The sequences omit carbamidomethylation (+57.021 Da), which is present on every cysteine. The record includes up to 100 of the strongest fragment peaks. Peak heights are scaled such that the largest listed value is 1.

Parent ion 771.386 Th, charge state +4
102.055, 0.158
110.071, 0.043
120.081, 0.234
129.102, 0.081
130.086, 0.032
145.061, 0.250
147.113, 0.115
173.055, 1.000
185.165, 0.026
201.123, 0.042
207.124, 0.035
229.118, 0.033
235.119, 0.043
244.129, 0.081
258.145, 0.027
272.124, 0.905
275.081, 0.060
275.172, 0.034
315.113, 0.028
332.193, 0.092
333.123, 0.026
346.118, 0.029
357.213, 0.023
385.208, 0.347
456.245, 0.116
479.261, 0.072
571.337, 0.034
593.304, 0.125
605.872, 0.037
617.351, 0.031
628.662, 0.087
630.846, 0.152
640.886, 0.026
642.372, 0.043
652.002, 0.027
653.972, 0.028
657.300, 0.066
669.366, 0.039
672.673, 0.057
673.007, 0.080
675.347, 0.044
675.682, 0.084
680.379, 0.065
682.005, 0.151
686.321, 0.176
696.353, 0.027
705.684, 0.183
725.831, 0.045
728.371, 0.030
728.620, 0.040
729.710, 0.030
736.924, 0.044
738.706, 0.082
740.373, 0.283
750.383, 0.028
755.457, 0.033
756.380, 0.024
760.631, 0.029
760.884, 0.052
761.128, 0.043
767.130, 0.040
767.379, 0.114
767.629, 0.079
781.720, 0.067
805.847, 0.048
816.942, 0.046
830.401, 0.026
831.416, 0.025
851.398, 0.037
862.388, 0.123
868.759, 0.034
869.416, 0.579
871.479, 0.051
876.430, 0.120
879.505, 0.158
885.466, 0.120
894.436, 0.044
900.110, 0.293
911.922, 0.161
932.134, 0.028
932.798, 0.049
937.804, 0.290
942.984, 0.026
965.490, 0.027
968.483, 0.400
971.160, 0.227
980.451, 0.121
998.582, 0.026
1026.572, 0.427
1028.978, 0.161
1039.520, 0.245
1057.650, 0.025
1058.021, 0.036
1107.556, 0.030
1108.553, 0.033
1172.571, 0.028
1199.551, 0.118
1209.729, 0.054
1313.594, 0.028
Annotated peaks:
immonium E 102.06
immonium H 110.07
immonium F 120.08
y1-H2O 129.10
y1-NH3 130.09
a1 145.06
y1 147.11
b1 173.06
VE-CO internal 201.12
PH-CO internal 207.12
VE internal 229.12
PH internal 235.12
a2 244.13
y2-NH3 258.15
b2 272.12
NC internal 275.08
y2 275.17
y3 332.19
NCA internal 346.12
a3 357.21
b3 385.21
b4 456.25
y4 479.26
y5 593.30
b16(3+) 628.66
b11(2+) 630.85
y16(3+) 653.97
y11(2+) 657.30
b6 669.37
b12(2+) 680.38
b17(3+) 682.01
y17(3+) 686.32
b18(3+) 705.68
y12(2+) 725.83
y25(4+) 728.37
y25(4+) 13C 728.62
b13(2+) 736.92
b19(3+) 738.71
y6 740.37
prec-NH3(4+) 767.13
prec-NH3(4+) 13C 767.38
prec-NH3(4+) 13C2 767.63
b20(3+) 781.72
y13(2+) 805.85
b14(2+) 816.94
y7-H2O 851.40
y14(2+) 862.39
b22(3+) 868.76
y7 869.42
y22(3+) 876.43
b8 879.51
b15(2+) 885.47
y23(3+) 900.11
y15(2+) 911.92
y24(3+) 937.80
y8 968.48
y16(2+) 980.45
a9 998.58
b9 1026.57
y17(2+) 1028.98
y9 1039.52
b18(2+) 1058.02
b19(2+) 1107.56
y10 1199.55
y11 1313.59
ID: [Carbamyl]-EVLAGRPLFPHVLCHNCAVEFNFGQK
Probability correct: 0.99
Modified residues: carbamylation on the N-terminus
Formula: C138H208N40O37S2
Calculated mass: 3081.5066 Da
Protein match: Heterogeneous nuclear ribonucleoprotein U (HNRNPU, Q00839)
Protein positions: 437-462
Protein's organism: Homo sapiens
Precursor neutral mass: 3081.515 Da
Order taken from the database: G5-R6, P7-L8

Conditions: The sample derives from Homo sapiens. Conditions of this sample: clinical group: histologically normal; time: adult; material: CD4+ T cells; extract: basic reversed-phase peptide fractionation; method: basic reversed-phase fractionation, LTQ Orbitrap Velos; fraction: 02. For digestion, trypsin was used. Frag. method: HCD.